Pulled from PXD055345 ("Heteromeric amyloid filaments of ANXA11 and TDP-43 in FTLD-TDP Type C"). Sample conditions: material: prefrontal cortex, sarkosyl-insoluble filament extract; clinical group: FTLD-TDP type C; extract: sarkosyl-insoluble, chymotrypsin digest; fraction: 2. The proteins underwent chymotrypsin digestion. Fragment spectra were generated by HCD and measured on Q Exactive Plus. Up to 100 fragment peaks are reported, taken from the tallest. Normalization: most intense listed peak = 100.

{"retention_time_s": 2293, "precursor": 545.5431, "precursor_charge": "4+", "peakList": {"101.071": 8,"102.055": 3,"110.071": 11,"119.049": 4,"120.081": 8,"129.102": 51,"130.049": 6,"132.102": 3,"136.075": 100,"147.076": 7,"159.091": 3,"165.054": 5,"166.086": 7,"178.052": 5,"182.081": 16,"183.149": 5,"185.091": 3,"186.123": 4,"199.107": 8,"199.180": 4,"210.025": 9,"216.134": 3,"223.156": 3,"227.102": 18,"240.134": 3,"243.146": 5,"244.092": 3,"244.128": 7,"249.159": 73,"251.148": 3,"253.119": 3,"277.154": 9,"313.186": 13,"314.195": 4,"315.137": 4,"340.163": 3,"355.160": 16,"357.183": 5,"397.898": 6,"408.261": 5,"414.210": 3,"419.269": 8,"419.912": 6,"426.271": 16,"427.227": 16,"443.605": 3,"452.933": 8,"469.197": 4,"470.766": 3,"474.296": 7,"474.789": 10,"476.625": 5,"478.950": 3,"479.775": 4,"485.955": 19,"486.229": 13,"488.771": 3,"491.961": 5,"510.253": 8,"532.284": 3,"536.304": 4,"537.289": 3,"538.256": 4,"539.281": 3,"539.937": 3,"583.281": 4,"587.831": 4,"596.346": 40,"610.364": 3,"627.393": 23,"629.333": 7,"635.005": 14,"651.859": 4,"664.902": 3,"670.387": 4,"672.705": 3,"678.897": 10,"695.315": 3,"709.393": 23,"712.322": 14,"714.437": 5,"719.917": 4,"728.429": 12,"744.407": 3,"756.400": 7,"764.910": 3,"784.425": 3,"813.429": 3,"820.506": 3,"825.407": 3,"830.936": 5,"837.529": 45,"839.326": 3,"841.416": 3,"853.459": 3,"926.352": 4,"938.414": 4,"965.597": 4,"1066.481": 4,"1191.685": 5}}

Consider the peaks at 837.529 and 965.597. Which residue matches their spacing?
The step is 128.068; glutamine (Q) has residue mass 128.059 and matches it.

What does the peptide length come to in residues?
It contains 19 residues.

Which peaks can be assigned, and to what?
136.075: Imm-Y
249.159: a2
837.529: y7
596.346: y10²⁺
709.393: y12²⁺
627.393: y5
227.102: internal-EP
355.160: internal-PEQ
635.005: y17³⁺
486.229: b9-NH3²⁺
474.789: y8-NH3²⁺
277.154: b2
101.071: Imm-Q
199.107: internal-EP-CO
419.269: y7²⁺
147.076: y1
397.898: y10³⁺
130.049: y1-NH3
243.146: internal-KN
830.936: y14²⁺
1191.685: y10
587.831: y10-NH3²⁺
965.597: y8
186.123: internal-GK
651.859: y11-H2O²⁺
244.092: internal-NE
251.148: b5-H2O²⁺
102.055: Imm-E
825.407: b15²⁺
764.910: y13-H2O²⁺
610.364: y5-NH3
672.705: y18³⁺
820.506: y7-NH3
841.416: b8-H2O

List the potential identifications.
YIGGKNEPEPEQPIPRKVQ
Confidence: 99%

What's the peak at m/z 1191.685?
m/z 1191.685 is y10: the last 10 residues (PEQPIPRKVQ), charge 1+.

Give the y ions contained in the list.
y1, y5, y7, y8, y10, y12, y14, y17 and y18.

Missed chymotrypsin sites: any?
Cleavage was missed after Y1, for a total of 1.